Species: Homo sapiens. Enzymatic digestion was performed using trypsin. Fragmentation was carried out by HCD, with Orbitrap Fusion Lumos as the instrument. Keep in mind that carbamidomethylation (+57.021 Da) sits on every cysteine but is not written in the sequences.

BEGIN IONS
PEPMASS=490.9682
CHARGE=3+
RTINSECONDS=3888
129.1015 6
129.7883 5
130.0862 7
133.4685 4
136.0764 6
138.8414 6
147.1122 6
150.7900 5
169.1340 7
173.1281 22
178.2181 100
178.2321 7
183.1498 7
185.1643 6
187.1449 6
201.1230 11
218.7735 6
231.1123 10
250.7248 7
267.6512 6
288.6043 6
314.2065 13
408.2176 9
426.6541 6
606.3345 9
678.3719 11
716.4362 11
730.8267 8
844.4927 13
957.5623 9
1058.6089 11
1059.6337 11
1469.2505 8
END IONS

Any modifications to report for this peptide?
Reportable modification: yes; a diglycine remnant of ubiquitin on K9.

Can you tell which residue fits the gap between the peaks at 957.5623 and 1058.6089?
Gap of 101.0466 observed, consistent with residue mass 101.0477 for threonine (T).

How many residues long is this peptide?
It contains 12 residues.

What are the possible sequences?
VTVLTLQDK[+114.0429]IVK
Posterior probability: 0.99

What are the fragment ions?
y1-H2O = 129.10 | y1-NH3 = 130.09 | y1 = 147.11 | a2 = 173.13 | b2 = 201.12 | int. TVL = 314.21 | y5 = 716.44 | y6 = 844.49 | y7 = 957.56 | y8 = 1058.61